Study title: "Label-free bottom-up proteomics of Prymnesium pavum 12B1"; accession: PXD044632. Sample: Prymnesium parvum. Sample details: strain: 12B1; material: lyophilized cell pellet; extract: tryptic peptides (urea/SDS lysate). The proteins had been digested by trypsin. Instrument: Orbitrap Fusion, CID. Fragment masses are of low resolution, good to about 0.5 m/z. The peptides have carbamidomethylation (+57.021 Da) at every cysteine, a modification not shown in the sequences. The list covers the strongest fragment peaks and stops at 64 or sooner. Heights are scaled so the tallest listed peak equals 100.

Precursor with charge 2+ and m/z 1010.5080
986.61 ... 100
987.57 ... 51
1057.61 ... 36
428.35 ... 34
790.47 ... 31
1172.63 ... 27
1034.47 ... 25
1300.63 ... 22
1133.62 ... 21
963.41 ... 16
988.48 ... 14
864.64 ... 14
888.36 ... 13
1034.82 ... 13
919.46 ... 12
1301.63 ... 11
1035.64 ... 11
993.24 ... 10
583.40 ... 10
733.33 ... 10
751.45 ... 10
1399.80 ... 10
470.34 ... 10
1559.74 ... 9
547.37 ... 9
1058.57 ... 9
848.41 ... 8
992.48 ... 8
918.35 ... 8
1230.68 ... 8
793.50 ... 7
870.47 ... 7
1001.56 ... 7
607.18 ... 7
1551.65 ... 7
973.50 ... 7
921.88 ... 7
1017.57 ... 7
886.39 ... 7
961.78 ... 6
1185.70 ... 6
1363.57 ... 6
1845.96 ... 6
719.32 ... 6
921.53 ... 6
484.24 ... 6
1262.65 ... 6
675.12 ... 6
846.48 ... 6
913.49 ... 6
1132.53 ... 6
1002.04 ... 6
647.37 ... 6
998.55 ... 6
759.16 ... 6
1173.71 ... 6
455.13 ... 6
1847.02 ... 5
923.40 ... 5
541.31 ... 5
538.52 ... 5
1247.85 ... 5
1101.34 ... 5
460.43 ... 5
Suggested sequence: IALYCVQDAPVGGESTLAR
How sure: very high
Runners-up: none
Theoretical neutral mass: 2019.0095 Da | Share of listed intensity explained: 54% | Cleavages seen: 11 of 18 | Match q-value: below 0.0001 | Neutral mass: 2019.001 Da
Marked peaks:
460.43,y4
547.37,y5
733.33,y7
790.47,y8
848.41,b7
963.41,b8
986.61,y10
987.57,y10 iso1
1001.56,p-18(2+)
1017.57,b9-17
1034.47,b9
1057.61,y11
1058.57,y11 iso1
1172.63,y12
1173.71,y12 iso1
1230.68,b11
1300.63,y13
1301.63,y13 iso1
1399.80,y14
1559.74,y15
1845.96,b18
1847.02,b18 iso1